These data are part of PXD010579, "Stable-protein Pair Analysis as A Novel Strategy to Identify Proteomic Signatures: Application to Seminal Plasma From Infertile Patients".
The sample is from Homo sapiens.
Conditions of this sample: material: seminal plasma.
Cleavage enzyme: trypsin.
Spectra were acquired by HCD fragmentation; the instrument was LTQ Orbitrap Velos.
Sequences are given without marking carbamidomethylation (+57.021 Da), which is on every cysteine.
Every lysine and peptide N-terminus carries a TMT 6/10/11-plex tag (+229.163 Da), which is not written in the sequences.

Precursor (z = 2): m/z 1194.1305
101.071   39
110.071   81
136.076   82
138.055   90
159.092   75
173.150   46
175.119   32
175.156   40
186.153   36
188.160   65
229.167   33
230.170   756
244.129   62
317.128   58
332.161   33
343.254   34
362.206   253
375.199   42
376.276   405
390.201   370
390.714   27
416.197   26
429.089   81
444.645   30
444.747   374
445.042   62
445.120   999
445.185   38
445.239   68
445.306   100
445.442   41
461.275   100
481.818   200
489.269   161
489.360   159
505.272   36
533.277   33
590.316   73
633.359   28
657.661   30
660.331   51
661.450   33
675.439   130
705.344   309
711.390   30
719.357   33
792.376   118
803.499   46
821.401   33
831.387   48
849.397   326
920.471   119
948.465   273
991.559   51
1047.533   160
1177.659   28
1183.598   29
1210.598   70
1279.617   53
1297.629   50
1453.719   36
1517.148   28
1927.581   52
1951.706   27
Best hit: CVTDSGVVYSVGMQWLK [0.99]
Modified residues: only the fixed ones
Molecular formula: C101[13C]8H173N23[15N]2O30S2
Calculated mass: 2386.2431 Da
Precursor error: +1.4 ppm
Matched intensity: 61%
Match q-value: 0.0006
Species: Homo sapiens
Precursor neutral mass: 2386.246 Da
Order not fixed by the main ion series: none
Peak assignments: 101.07 = immonium Q, 136.08 = immonium Y, 159.09 = immonium W, 230.17 = intact tag, 244.13 = internal SGV, 317.13 = internal GMQ, 362.21 = a1, 376.28 = y1, 390.20 = b1, 416.20 = internal VGMQ, 461.28 = a2, 489.27 = b2, 489.36 = y2, 590.32 = b3, 675.44 = y3, 705.34 = b4, 711.39 = y10-H2O++, 792.38 = b5, 803.50 = y4, 821.40 = a6, 831.39 = b6-H2O, 849.40 = b6, 920.47 = a7, 948.47 = b7, 991.56 = y6, 1047.53 = b8, 1177.66 = y8, 1210.60 = b9, 1279.62 = b10-H2O, 1297.63 = b10, 1453.72 = b12